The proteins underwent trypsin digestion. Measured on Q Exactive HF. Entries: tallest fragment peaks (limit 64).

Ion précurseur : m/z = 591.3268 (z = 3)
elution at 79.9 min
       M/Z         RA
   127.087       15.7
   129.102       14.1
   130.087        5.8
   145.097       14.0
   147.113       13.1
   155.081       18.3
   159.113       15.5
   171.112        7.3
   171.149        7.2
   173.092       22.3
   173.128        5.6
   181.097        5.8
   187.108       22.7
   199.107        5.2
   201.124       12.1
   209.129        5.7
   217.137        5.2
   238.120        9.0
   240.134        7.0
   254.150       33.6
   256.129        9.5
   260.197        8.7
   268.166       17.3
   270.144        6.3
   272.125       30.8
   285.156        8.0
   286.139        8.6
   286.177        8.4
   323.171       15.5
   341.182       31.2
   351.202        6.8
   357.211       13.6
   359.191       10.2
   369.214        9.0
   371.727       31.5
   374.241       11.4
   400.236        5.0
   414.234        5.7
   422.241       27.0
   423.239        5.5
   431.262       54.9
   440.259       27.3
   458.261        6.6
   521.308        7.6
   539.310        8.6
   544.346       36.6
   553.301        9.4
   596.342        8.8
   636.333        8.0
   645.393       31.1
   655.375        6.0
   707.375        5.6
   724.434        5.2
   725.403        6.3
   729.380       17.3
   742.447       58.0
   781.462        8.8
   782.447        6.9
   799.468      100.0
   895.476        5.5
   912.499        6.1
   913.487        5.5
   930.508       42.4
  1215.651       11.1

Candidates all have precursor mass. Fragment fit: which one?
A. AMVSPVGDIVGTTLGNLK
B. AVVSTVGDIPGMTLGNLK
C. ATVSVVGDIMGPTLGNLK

Option C: ATVSVVGDIMGPTLGNLK. In terms of matched b and y ions, the counts are 6 for A, 12 for B and 16 for C.

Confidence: confident, 99%
Matched peaks:
  129.102 y1-H2O
  130.087 y1-NH3
  145.097 a2
  147.113 y1
  155.081 b2-H2O
  159.113 int(VS-CO)
  171.112 int(LG)
  173.092 b2
  173.128 int(TV-CO)
  181.097 int(PT-H2O)
  187.108 int(VS)
  199.107 int(PT)
  201.124 int(TV)
  238.120 int(GPT-H2O)
  254.150 b3-H2O
  256.129 int(GPT)
  260.197 y2
  268.166 int(VSV-H2O)
  272.125 int(VGD)
  285.156 int(LGN)
  286.139 int(GDI)
  286.177 int(VSV)
  341.182 b4-H2O
  357.211 y3-NH3
  359.191 b4
  369.214 int(GPTL)
  371.727 y7(2+)
  374.241 y3
  400.236 y8(2+)
  414.234 y4-NH3
  431.262 y4
  458.261 b5
  544.346 y5
  596.342 b7-H2O
  645.393 y6
  724.434 y7-H2O
  729.380 b8
  742.447 y7
  781.462 y8-H2O
  782.447 y8-NH3
  799.468 y8
  912.499 y9-H2O
  913.487 y9-NH3
  930.508 y9
  1215.651 y12